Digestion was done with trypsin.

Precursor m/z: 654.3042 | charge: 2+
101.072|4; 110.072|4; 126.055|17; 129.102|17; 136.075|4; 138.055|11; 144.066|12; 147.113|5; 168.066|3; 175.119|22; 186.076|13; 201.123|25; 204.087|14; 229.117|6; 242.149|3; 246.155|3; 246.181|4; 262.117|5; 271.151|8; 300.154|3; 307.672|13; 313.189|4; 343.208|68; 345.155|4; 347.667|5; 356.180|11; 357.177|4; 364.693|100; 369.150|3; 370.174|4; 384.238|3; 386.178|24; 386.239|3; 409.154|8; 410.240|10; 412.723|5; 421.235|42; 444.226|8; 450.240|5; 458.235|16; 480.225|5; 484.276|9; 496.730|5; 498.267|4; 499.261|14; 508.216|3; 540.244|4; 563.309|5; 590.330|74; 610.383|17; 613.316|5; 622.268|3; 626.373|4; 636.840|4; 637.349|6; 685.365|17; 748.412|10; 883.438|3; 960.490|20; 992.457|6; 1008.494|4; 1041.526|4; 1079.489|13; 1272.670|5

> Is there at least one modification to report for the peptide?
Yes. To report: trioxidation on C4.

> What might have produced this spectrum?
DISC[Trioxidation]LNRDPAR
Assignment confidence: fairly high, 90%

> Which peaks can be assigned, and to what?
ion	m/z
y6²⁺	364.693
y3	343.208
y7²⁺	421.235
a2	201.123
NRD internal	386.178
y1	175.119
y4	458.235
LNRD internal	499.261
y9	1079.489
y5²⁺	307.672
y6-NH3²⁺	356.180
NR internal	271.151
y8	992.457
b2	229.117
y7-NH3²⁺	412.723
y8²⁺	496.730
y9²⁺	540.244
y2	246.155

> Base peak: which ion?
Ion y6²⁺ is the peak at m/z 364.693: the last 6 residues (NRDPAR), charge 2+.